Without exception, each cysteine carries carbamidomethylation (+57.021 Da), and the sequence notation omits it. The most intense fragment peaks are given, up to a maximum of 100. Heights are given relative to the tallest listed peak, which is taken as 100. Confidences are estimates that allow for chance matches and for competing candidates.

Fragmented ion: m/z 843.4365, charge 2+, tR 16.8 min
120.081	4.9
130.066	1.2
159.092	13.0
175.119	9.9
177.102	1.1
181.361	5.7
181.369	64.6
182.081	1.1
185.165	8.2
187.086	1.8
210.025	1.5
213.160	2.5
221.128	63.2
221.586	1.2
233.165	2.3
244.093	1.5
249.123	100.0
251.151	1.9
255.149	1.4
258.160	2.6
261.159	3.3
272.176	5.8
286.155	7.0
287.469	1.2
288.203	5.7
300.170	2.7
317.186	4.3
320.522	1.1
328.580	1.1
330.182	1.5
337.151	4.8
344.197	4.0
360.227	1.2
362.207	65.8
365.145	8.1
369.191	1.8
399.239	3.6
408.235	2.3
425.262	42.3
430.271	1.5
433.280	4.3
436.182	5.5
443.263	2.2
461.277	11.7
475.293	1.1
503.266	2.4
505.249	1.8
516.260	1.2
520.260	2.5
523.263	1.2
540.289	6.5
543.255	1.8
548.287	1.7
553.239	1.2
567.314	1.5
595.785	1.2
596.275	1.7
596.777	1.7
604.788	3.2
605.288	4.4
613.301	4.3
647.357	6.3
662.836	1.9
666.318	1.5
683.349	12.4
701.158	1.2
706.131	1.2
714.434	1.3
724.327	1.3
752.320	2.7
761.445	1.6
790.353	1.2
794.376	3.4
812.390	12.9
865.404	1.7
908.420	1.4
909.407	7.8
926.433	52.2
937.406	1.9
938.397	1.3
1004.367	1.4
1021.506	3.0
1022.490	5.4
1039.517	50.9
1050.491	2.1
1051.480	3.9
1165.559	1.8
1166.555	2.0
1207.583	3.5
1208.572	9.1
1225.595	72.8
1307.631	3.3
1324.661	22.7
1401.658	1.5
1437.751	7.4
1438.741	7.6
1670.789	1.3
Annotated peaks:
120.08  imm. F
159.09  imm. W
175.12  y(1)
185.17  internal-LV-CO
213.16  internal-LV
221.13  a(2)
233.17  internal-FL-CO
244.09  internal-NE
249.12  b(2)
251.15  internal-HL
258.16  internal-VW-CO
261.16  internal-FL
272.18  internal-WI-CO
286.16  internal-VW
288.20  y(2)
300.17  internal-WI
344.20  b(3)-H2O
360.23  internal-FLV
362.21  b(3)
399.24  internal-LVW
408.24  y(3)-NH3
425.26  y(3)
433.28  a(4)
443.26  b(4)-H2O
461.28  b(4)
520.26  y(8)++
523.26  y(4)-NH3
540.29  y(4)
543.26  internal-WINE
604.79  y(9)-NH3++
605.29  y(9)-NH3++ isotope
613.30  y(9)++
647.36  b(5)
662.84  y(10)++
666.32  y(5)-NH3
683.35  y(5)
794.38  y(6)-H2O
812.39  y(6)
908.42  y(7)-H2O
909.41  y(7)-NH3
926.43  y(7)
1021.51  y(8)-H2O
1022.49  y(8)-NH3
1039.52  y(8)
1207.58  y(9)-H2O
1208.57  y(9)-NH3
1225.60  y(9)
1307.63  y(10)-NH3
1324.66  y(10)
1437.75  y(11)
Candidates: {"TFLVWINEE(+14.02)DHLR": "fairly confident"}
Formula: C78H116N20O22
Calculated mass: 1684.8573 Da
Precursor mass error: +0.7 ppm
Share of listed intensity explained: 81%
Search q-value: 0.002

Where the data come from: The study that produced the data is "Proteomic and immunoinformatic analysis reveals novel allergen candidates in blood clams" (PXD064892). The enzyme used for digestion was trypsin. Instrument: Orbitrap Exploris 240.